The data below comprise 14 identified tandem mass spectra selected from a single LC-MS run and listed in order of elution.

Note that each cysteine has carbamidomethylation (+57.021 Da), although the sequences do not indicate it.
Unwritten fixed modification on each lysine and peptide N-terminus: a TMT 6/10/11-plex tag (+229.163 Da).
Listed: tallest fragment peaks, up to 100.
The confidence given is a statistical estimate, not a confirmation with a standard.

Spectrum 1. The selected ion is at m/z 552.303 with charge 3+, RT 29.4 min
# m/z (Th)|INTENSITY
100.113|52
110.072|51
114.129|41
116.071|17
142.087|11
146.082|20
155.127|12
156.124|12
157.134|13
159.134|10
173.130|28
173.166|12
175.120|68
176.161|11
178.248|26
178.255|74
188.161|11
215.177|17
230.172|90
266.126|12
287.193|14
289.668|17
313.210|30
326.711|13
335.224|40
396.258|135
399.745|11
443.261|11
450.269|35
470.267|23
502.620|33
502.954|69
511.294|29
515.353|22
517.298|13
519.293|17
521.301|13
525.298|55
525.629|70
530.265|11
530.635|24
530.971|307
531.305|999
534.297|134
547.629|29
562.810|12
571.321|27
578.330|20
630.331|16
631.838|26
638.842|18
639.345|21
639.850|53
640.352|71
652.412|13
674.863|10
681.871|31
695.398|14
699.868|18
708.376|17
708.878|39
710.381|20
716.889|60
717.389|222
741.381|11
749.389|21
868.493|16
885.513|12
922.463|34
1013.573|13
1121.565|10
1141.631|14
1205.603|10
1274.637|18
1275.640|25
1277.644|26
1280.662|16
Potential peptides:
1. M[Oxidation]HQQSEHKR (prob. 90%)
Intensity explained: 25%; From protein: NH(3)-dependent NAD(+) synthetase (nadE, B8FWX5); Protein's organism: Desulfitobacterium hafniense; Stretches of unproven order: H7-K8
Labelled peaks: precursor-CH4SO^3 = 530.971; tag ion = 230.172; y8^2 isotope = 640.352; y1 = 175.120; y8^2 = 639.850; H immonium = 110.072; y3^2 = 335.224; b2-CH4SO = 450.269; b6-CH4SO = 922.463; y7^2 = 571.321; y2-NH3 = 515.353; b3-CH4SO = 578.330; y5-NH3 = 868.493; y7 = 1141.631; y3-NH3 = 652.412; y3-NH3^2 = 326.711; y6 = 1013.573; y7-NH3^2 = 562.810; y5 = 885.513; y5^2 = 443.261; y4^2 = 399.745

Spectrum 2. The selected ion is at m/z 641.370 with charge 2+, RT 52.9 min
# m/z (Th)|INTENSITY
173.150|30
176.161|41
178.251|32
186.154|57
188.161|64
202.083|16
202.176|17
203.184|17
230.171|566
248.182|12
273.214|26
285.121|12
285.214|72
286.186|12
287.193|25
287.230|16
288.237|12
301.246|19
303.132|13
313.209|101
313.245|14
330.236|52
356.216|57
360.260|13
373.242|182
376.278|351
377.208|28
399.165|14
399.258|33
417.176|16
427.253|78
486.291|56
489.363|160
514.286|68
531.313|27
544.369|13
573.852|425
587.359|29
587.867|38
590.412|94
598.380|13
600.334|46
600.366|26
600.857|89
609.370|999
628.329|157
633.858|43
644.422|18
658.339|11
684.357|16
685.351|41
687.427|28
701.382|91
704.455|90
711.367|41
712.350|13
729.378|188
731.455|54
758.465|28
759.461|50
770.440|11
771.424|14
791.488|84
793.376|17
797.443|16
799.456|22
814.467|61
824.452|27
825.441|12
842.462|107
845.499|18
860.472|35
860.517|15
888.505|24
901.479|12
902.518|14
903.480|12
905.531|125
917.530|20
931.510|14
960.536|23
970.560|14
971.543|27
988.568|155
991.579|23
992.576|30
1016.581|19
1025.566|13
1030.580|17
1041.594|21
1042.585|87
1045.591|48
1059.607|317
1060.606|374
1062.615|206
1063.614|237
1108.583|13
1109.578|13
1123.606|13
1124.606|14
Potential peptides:
1. M[Oxidation]NSNTIK (prob. 90%)
Intensity explained: 44%; From protein: Dihydroxy-acid dehydratase (ilvD, B8FU95); Protein's organism: Desulfitobacterium hafniense; Stretches of unproven order: none
Labelled peaks: precursor-CH4SO^2 = 609.370; tag ion = 230.171; y1 = 376.278; b5-CH4SO = 729.378; y2 = 489.363; b4-CH4SO = 628.329; y6 = 905.531; b6-CH4SO = 842.462; y3 = 590.412; y4 = 704.455; y5 = 791.488; b2-CH4SO = 427.253; b3-CH4SO = 514.286; y4-NH3 = 687.427; b1 = 377.208; y6-NH3 = 888.505; b5 = 793.376

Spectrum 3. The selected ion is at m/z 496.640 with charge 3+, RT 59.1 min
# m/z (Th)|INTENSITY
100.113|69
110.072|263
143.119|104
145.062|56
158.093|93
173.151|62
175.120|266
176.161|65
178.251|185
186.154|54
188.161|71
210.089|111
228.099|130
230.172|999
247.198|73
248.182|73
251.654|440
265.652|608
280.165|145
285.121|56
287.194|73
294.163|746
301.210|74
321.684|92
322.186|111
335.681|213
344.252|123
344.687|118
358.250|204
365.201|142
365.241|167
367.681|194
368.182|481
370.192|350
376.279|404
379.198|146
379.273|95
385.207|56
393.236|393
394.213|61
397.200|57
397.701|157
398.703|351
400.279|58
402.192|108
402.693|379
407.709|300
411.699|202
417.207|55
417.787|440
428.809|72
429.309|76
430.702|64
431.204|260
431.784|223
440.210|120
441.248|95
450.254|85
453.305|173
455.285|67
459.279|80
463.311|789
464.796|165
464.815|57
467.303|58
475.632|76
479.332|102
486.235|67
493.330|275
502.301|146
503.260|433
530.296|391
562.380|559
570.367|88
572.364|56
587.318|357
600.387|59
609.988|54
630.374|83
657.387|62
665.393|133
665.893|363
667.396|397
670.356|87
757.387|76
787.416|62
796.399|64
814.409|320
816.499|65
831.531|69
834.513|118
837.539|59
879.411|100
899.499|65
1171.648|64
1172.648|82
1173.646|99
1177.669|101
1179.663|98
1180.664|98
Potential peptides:
1. GLKVEPGSSR (prob. 90%)
Intensity explained: 14%; From protein: Lysine--tRNA ligase (lysS, B8FZE8); Protein's organism: Desulfitobacterium hafniense; Stretches of unproven order: P6-G7
Labelled peaks: tag ion = 230.172; y5 = 503.260; b5^2 = 493.330; y1 = 175.120; b3^2 = 379.273; y1-NH3 = 158.093; b7^2 = 570.367; b4^2 isotope = 429.309; b1 = 287.194; b4^2 = 428.809; y5-NH3 = 486.235; b2 = 400.279

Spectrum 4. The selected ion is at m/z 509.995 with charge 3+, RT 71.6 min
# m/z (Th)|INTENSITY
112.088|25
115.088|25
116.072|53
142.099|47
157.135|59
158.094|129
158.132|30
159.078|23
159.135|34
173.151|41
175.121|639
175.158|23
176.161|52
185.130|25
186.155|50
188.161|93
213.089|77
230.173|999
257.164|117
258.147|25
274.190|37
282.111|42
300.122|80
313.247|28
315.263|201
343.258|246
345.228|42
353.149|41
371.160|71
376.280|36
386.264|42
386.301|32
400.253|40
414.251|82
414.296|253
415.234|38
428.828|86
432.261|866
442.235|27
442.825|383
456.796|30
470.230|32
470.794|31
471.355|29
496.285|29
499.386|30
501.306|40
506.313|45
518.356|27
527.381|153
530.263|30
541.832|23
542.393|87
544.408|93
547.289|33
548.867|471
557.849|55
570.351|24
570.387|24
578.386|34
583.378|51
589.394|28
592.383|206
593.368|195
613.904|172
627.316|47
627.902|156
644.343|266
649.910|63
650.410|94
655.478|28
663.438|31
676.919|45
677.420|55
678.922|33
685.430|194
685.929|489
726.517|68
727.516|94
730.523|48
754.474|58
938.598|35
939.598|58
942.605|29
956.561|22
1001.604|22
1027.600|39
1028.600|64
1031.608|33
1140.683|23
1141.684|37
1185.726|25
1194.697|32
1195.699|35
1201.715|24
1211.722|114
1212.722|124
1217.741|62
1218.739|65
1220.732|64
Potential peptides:
1. IALKPDSAVR (prob. 99%)
Intensity explained: 65%; From protein: UvrABC system protein A (uvrA, B8FYX7); Protein's organism: Desulfitobacterium hafniense; Stretches of unproven order: none
Labelled peaks: tag ion = 230.173; y4 = 432.261; y1 = 175.121; b6^2 = 548.867; b4^2 = 442.825; y6 = 644.343; b2 = 414.296; b1 = 343.258; b7^2 = 592.383; a1 = 315.263; y9^2 = 593.368; b8^2 = 627.902; b3 = 527.381; y1-NH3 = 158.094; y2-NH3 = 257.164; int(ALK) = 542.393; y4-H2O = 414.251; int(PDS) = 300.122; int(PD) = 213.089; int(PDSA) = 371.160; int(AL-CO) = 157.135; y8^2 = 557.849; b7-H2O^2 = 583.378; y6-NH3 = 627.316; int(PDS-H2O) = 282.111; y3 = 345.228; y7^2 = 501.306; y4-NH3 = 415.234; y2 = 274.190; y5 = 547.289; a2 = 386.301; int(PDSAV) = 470.230; y5-NH3 = 530.263; a3 = 499.386; int(LK) = 471.355; int(AL) = 185.130; y9 = 1185.726; int(SAV) = 258.147; R-NH3 immonium = 112.088; int(KPD) = 570.351; int(SA) = 159.078; y7 = 1001.604

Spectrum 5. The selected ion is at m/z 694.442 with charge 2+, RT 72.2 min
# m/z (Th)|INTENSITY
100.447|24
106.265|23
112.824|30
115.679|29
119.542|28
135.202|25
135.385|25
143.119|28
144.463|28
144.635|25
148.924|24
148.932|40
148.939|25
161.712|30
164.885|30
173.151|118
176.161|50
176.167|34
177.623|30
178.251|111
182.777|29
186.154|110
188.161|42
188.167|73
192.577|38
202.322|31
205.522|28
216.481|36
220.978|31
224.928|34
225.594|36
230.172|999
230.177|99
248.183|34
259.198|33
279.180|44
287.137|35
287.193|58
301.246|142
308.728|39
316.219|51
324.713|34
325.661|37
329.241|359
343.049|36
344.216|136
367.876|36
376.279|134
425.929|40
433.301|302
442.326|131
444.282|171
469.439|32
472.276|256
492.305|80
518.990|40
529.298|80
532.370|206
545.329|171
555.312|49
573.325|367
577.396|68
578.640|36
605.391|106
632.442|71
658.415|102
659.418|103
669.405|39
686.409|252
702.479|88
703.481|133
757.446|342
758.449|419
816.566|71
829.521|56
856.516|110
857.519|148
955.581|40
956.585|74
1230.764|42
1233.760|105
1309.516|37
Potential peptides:
1. GGQTIAVVGK (prob. 99%)
Intensity explained: 49%; From protein: ABC transporter related (Dhaf_0340, B8G1N4); Protein's organism: Desulfitobacterium hafniense; Stretches of unproven order: none
Labelled peaks: tag ion = 230.172; b4 = 573.325; b6 = 757.446; y2 = 433.301; b3 = 472.276; b5 = 686.409; y3 = 532.370; a4 = 545.329; a3 = 444.282; b2 = 344.216; y1 = 376.279; b7 = 856.516; a5 = 658.415; y5 = 702.479; b1 = 287.193; a2 = 316.219; b4-H2O = 555.312; b8 = 955.581; int(GQT) = 287.137; a1 = 259.198

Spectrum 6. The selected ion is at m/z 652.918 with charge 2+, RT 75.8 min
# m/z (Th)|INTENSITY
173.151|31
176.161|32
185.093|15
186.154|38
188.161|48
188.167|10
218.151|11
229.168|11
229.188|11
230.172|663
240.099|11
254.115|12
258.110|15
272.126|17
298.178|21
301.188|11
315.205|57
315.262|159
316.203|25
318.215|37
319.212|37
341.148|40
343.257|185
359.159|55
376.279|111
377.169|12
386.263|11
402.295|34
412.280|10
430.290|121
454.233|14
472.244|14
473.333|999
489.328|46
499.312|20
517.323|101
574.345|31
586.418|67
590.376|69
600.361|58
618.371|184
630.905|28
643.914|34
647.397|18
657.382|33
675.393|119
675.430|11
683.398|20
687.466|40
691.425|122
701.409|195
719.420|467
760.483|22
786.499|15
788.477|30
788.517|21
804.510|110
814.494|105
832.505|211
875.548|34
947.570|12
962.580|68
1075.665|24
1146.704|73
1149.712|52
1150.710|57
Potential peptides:
1. LSSTTIPK (prob. 99%)
Intensity explained: 79%; From protein: Flagellar hook-associated protein 2 (Dhaf_4166, B8FTT2); Protein's organism: Desulfitobacterium hafniense; Stretches of unproven order: none
Labelled peaks: y2 = 473.333; tag ion = 230.172; b5 = 719.420; b6 = 832.505; b5-H2O = 701.409; b1 = 343.257; b4 = 618.371; a1 = 315.262; a5 = 691.425; b2 = 430.290; y1 = 376.279; a6 = 804.510; b6-H2O = 814.494; b3 = 517.323; a4 = 590.376; y7 = 962.580; y3 = 586.418; b4-H2O = 600.361; a3 = 489.328; y4 = 687.466; a2 = 402.295; y6 = 875.548; precursor-H2O^2 = 643.914; y5 = 788.517; b3-H2O = 499.312; int(SSTT) = 377.169; b2-H2O = 412.280

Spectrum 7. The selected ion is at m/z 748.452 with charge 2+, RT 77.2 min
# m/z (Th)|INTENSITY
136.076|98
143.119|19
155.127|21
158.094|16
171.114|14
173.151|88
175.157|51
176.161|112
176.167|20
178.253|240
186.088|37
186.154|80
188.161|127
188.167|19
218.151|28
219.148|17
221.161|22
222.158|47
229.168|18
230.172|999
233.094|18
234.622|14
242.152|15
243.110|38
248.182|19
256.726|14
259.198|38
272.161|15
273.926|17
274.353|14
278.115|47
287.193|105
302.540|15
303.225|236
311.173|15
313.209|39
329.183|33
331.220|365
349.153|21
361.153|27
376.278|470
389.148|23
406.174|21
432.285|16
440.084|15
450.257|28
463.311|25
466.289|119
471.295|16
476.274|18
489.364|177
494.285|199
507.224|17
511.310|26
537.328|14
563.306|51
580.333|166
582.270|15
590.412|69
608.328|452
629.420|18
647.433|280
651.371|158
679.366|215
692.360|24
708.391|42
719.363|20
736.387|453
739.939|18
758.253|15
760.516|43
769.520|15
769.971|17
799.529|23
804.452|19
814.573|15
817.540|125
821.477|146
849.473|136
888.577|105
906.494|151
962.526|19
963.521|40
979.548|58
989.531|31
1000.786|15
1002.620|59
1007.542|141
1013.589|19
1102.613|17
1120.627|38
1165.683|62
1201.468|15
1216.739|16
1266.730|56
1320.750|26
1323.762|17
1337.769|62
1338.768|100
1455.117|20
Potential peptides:
1. TYNAGIGTIK (prob. 99%)
Intensity explained: 75%; From protein: Transcriptional regulator, XRE family (Dhaf_0506, B8FU24); Protein's organism: Desulfitobacterium hafniense; Stretches of unproven order: none
Labelled peaks: tag ion = 230.172; y1 = 376.278; b5 = 736.387; b3 = 608.328; b1 = 331.220; y4 = 647.433; a1 = 303.225; b4 = 679.366; b2 = 494.285; y2 = 489.364; a3 = 580.333; a4 = 651.371; b7 = 906.494; a6 = 821.477; b8 = 1007.542; b6 = 849.473; y6 = 817.540; a2 = 466.289; y7 = 888.577; Y immonium = 136.076; y3 = 590.412; y9 = 1165.683; y8 = 1002.620; a8 = 979.548; int(YN) = 278.115; y5 = 760.516; a5 = 708.391; int(NAG) = 243.110; b9 = 1120.627; int(NA) = 186.088; int(GIGT) = 329.183; b8-H2O = 989.531; y6-H2O = 799.529; int(YNAG) = 406.174; int(YNA) = 349.153; b5-NH3 = 719.363; int(GI-CO) = 143.119; y4-H2O = 629.420; b2-H2O = 476.274; precursor-NH3^2 = 739.939; b9-H2O = 1102.613; int(NA-CO) = 158.094; int(IGT) = 272.161; int(AGI) = 242.152; int(GI) = 171.114

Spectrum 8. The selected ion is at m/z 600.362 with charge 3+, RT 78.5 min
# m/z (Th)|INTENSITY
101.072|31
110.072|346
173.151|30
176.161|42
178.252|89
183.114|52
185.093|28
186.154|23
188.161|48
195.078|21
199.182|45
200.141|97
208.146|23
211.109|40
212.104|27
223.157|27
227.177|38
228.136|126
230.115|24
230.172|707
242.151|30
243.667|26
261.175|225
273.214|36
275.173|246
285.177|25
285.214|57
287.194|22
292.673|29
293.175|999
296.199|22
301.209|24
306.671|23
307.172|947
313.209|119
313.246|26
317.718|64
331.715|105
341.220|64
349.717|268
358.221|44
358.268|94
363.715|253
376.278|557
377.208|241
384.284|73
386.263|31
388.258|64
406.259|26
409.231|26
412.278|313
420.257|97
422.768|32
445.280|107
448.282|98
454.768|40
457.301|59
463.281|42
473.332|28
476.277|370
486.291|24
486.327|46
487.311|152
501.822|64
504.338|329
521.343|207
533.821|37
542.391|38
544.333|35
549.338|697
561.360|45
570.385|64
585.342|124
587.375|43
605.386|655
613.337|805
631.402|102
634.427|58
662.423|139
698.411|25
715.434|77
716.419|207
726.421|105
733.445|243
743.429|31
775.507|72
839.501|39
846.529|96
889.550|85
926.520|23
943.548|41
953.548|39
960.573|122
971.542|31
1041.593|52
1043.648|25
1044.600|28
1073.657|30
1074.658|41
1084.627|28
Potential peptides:
1. M[Oxidation]VHILNLQTQK (prob. 99%)
Intensity explained: 68%; From protein: Secondary thiamine-phosphate synthase enzyme (Dhaf_2595, B8FVB3); Protein's organism: Desulfitobacterium hafniense; Stretches of unproven order: none
Labelled peaks: b3^2 = 307.172; b3 = 613.337; tag ion = 230.172; b3-CH4SO = 549.338; y3 = 605.386; y1 = 376.278; b2 = 476.277; H immonium = 110.072; y2 = 504.338; b2-CH4SO = 412.278; b4^2 = 363.715; y4 = 733.445; b1 = 377.208; y4-NH3 = 716.419; y2-NH3 = 487.311; b4-CH4SO = 662.423; int(LN) = 228.136; a3 = 585.342; y6 = 960.573; b4 = 726.421; a2 = 448.282; b5^2 = 420.257; int(LN-CO) = 200.141; y5 = 846.529; y1-H2O = 358.268; b6-CH4SO = 889.550; y4-H2O = 715.434; b5-CH4SO = 775.507; int(ILN) = 341.220; y2-H2O = 486.327; int(IL-CO) = 199.182; y4-H2O^2 = 358.221; y3-H2O = 587.375; y6-NH3 = 943.548; b5 = 839.501; b6 = 953.548; int(IL) = 227.177; b7^2 = 533.821; Q immonium = 101.072; int(LQ) = 242.151; y7 = 1073.657; int(QT-H2O) = 212.104; int(QT) = 230.115

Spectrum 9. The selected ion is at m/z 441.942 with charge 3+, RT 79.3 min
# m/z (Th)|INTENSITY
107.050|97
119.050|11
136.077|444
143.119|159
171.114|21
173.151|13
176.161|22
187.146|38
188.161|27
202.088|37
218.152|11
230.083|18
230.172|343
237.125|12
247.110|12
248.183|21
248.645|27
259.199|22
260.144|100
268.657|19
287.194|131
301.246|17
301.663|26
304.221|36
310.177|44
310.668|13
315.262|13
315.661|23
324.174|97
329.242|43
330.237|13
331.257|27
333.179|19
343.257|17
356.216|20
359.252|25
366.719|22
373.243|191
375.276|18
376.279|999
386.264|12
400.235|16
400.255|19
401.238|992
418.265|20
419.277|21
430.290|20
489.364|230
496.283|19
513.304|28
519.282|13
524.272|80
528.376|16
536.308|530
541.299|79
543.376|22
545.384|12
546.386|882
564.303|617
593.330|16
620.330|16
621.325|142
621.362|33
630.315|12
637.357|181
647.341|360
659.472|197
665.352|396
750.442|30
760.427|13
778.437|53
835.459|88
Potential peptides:
1. GNYTLGIK (prob. 99%)
Intensity explained: 82%; From protein: Large ribosomal subunit protein uL5 (rplE, B8G1X8); Protein's organism: Desulfitobacterium hafniense; Stretches of unproven order: none
Labelled peaks: y1 = 376.279; b2 = 401.238; y3 = 546.386; b3 = 564.303; a3 = 536.308; Y immonium = 136.077; b4 = 665.352; b4-H2O = 647.341; tag ion = 230.172; y2 = 489.364; y4 = 659.472; a2 = 373.243; a4 = 637.357; int(LG-CO) = 143.119; b1 = 287.194; b6 = 835.459; b5 = 778.437; a5 = 750.442; y1-NH3 = 359.252; a1 = 259.199; int(LG) = 171.114; y3-H2O = 528.376; y4^2 = 330.237; b5-H2O = 760.427

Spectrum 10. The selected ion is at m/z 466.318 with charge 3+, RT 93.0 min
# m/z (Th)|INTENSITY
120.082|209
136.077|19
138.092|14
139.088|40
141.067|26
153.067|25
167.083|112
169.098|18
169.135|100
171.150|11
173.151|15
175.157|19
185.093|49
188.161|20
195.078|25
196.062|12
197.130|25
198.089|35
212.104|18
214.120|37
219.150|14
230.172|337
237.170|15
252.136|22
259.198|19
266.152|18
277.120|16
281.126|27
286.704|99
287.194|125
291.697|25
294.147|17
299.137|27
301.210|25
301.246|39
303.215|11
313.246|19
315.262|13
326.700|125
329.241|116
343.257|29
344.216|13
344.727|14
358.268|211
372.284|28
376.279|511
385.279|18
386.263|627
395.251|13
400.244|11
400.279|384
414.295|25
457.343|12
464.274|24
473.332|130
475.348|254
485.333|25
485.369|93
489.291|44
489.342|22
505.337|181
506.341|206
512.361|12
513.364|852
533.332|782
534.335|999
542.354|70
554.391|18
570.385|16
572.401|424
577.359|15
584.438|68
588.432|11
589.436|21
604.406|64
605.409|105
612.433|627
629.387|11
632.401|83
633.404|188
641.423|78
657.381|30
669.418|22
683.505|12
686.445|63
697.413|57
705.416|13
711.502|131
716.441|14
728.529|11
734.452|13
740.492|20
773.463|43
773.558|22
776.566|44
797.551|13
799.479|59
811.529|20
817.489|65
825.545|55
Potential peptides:
1. VALVVNPVK (prob. 99%)
Intensity explained: 44%; From protein: Uncharacterized protein (Dhaf_3031, B8FZZ3); Protein's organism: Desulfitobacterium hafniense; Stretches of unproven order: none
Labelled peaks: b3 = 513.364; b4 = 612.433; y1 = 376.279; y3 = 572.401; b2 = 400.279; tag ion = 230.172; y2 = 475.348; y1-H2O = 358.268; b5 = 711.502; b1 = 329.241; y3^2 = 286.704; a3 = 485.369; a4 = 584.438; y4 = 686.445; b6 = 825.545; a1 = 301.246; a2 = 372.284; y4-NH3 = 669.418; y3-H2O = 554.391; a6 = 797.551; a5 = 683.505

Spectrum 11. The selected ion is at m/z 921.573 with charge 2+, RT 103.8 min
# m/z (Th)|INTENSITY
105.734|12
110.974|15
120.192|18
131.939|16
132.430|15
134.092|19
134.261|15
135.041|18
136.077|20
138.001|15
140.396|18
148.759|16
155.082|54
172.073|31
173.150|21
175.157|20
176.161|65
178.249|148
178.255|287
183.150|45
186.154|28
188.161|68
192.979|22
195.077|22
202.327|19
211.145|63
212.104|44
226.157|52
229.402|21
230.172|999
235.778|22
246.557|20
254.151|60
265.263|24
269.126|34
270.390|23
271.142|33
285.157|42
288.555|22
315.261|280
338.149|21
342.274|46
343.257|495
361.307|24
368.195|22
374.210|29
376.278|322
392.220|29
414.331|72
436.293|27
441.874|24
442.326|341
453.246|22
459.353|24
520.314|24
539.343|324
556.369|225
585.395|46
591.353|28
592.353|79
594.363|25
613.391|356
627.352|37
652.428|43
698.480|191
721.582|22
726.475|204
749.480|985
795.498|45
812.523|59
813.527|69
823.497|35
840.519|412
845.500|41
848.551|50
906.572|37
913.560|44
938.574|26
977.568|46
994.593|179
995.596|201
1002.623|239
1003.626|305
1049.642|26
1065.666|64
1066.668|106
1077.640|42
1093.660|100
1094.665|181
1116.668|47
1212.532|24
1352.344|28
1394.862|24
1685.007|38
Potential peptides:
1. LVNGLNPGVPLYK (prob. 99%)
Intensity explained: 73%; From protein: Permease (Dhaf_0047, B8FY11); Protein's organism: Desulfitobacterium hafniense; Stretches of unproven order: P7-G8
Labelled peaks: tag ion = 230.172; y4 = 749.480; b1 = 343.257; b6 = 840.519; b4 = 613.391; b2 = 442.326; y2 = 539.343; y1 = 376.278; a1 = 315.261; y7 = 1002.623; b3 = 556.369; b5 = 726.475; b8 isotope = 995.596; a5 = 698.480; b8 = 994.593; b9 = 1093.660; a2 = 414.331; a9 = 1065.666; int(PL) = 211.145; int(PGV) = 254.151; a6 = 812.523; int(PG) = 155.082; y5 = 848.551; y8 = 1116.668; a4 = 585.395; b8-NH3 = 977.568; int(PL-CO) = 183.150; int(NP) = 212.104; y3 = 652.428; int(NGL) = 285.157; int(PGVPLY) = 627.352; b6-NH3 = 823.497; int(NPG) = 269.126; int(VNG) = 271.142; int(NG) = 172.073; int(PLY) = 374.210; int(NPGV) = 368.195; Y immonium = 136.077

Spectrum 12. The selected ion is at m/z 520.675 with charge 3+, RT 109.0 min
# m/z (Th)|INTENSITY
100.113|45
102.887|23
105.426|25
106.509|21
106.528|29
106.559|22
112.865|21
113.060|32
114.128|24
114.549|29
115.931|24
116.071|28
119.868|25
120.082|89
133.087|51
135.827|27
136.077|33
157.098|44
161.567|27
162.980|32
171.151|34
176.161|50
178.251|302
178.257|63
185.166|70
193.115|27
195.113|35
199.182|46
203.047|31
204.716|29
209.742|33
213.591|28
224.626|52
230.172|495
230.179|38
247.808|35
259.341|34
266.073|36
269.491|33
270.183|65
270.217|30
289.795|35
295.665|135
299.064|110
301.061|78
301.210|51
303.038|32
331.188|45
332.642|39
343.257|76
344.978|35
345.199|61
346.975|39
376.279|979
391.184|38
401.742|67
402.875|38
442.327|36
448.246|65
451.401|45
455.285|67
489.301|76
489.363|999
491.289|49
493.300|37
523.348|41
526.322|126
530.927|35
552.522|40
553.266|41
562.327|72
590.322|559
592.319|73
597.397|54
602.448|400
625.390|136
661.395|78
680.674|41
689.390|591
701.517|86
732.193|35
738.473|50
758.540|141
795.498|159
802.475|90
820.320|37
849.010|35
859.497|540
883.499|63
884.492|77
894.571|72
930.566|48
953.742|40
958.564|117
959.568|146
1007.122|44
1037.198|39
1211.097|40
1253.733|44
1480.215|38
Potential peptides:
1. AM[Oxidation]AAVLGVILK (prob. 99%)
Intensity explained: 63%; From protein: 4Fe-4S ferredoxin iron-sulfur binding domain protein (Dhaf_2122, B8FS20); Protein's organism: Desulfitobacterium hafniense; Stretches of unproven order: none
Labelled peaks: y2 = 489.363; y1 = 376.279; b5 = 689.390; b4 = 590.322; b7 = 859.497; tag ion = 230.172; y3 = 602.448; b7-CH4SO = 795.498; y5 = 758.540; b5-CH4SO = 625.390; b4-CH4SO = 526.322; b8 = 958.564; b6 = 802.475; y4 = 701.517; a5 = 661.395; a4 = 562.327; b8-CH4SO = 894.571; b3-CH4SO = 455.285; b2 = 448.246; int(VLG) = 270.183; b1 = 301.210; b6-CH4SO = 738.473; a3 = 491.289; a8 = 930.566; int(GV) = 157.098

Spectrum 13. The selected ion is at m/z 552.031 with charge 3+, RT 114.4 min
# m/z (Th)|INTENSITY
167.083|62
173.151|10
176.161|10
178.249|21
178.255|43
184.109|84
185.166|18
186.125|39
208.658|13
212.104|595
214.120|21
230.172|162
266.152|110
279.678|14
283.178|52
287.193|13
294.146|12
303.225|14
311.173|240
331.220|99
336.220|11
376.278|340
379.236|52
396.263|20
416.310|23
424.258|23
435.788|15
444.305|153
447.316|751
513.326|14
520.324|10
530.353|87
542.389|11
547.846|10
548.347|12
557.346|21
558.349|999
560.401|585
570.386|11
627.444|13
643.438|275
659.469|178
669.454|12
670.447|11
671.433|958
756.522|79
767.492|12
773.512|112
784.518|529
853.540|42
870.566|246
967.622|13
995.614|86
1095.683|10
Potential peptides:
1. TLNLLPNVLAK (prob. 99%)
Intensity explained: 92%; From protein: D-amino-acid transaminase (Dhaf_4429, B8FVN2); Protein's organism: Desulfitobacterium hafniense; Stretches of unproven order: none
Labelled peaks: b3 = 558.349; b4 = 671.433; y2 = 447.316; int(PN) = 212.104; y3 = 560.401; b5 = 784.518; y1 = 376.278; a4 = 643.438; y6 = 870.566; int(PNV) = 311.173; y4 = 659.469; tag ion = 230.172; b2 = 444.305; y5 = 773.512; b1 = 331.220; a3 = 530.353; b7 = 995.614; int(PN-CO) = 184.109; a5 = 756.522; y6-NH3 = 853.540; int(NV-CO) = 186.125; a2 = 416.310; int(LPNV) = 424.258; int(NV) = 214.120; y6^2 = 435.788; a1 = 303.225; a7 = 967.622; b5-NH3 = 767.492; y3-H2O = 542.389

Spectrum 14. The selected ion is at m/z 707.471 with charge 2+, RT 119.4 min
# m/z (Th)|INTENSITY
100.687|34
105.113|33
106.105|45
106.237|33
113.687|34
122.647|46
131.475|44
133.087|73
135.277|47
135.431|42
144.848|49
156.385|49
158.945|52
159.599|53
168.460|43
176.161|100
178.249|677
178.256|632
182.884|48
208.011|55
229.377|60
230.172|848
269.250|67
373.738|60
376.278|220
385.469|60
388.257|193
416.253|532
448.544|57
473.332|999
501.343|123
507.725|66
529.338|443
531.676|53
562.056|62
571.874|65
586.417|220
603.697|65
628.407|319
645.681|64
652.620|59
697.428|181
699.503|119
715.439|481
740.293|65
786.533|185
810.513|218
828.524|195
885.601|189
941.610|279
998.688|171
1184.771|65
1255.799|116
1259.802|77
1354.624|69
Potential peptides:
1. WLVSILPK (prob. 99%)
Intensity explained: 64%; From protein: FAD dependent oxidoreductase (Dhaf_4237, B8FUH4); Protein's organism: Desulfitobacterium hafniense; Stretches of unproven order: none
Labelled peaks: y2 = 473.332; tag ion = 230.172; b1 = 416.253; b4 = 715.439; b2 = 529.338; b3 = 628.407; b6 = 941.610; y1 = 376.278; y3 = 586.417; b5-H2O = 810.513; b5 = 828.524; a1 = 388.257; y6 = 885.601; y5 = 786.533; b4-H2O = 697.428; y7 = 998.688; a2 = 501.343; y4 = 699.503

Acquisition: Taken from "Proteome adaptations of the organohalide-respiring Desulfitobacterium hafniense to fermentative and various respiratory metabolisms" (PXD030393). Sampled organism(s): Desulfitobacterium hafniense DCB-2. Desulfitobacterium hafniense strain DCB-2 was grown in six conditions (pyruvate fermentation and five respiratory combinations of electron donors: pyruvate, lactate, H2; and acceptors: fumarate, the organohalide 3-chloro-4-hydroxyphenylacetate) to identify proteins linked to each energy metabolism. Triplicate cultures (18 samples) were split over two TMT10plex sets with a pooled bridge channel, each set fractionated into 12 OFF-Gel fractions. Sample details: strain: DCB-2; material: cells; extract: OFF-Gel peptide fraction; fraction: 12. Digest: trypsin. Fragmentation was carried out by HCD, with Orbitrap Fusion Lumos as the instrument.